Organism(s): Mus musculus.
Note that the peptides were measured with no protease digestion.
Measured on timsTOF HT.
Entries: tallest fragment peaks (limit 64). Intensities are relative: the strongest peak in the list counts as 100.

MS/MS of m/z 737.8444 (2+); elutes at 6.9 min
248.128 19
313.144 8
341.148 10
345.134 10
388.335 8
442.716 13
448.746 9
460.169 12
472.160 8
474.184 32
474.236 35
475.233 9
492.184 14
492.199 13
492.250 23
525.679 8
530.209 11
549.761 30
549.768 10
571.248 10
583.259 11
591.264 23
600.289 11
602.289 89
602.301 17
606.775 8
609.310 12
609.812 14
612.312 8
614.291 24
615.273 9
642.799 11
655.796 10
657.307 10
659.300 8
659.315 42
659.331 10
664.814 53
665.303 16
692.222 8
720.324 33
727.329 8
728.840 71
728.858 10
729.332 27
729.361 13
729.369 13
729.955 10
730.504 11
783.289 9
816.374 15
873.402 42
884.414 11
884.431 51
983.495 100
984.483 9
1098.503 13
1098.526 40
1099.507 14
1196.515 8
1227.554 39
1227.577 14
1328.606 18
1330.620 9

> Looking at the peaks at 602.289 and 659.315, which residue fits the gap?
A gap of 57.026 fits glycine (G), residue mass 57.021.

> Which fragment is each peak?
[(248.128, "y2"), (442.716, "b8++"), (474.184, "y4-H2O"), (474.236, "b4"), (492.199, "y4"), (492.250, "b9++"), (549.761, "b10++"), (591.264, "y5"), (602.289, "b5"), (614.291, "b11++"), (655.796, "b12-H2O++"), (659.315, "b6"), (664.814, "b12++"), (728.840, "prec-H2O++"), (729.332, "prec-NH3++"), (816.374, "y7"), (873.402, "y8"), (884.414, "b8"), (983.495, "b9"), (1098.526, "b10"), (1227.554, "b11"), (1328.606, "b12")]

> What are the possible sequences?
SRTEQGPQVDETQ
Confidence in the match: confident, 99%

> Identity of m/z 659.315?
The ion observed at m/z 659.315 is b6. It represents the first 6 residues (SRTEQG), charge 1+.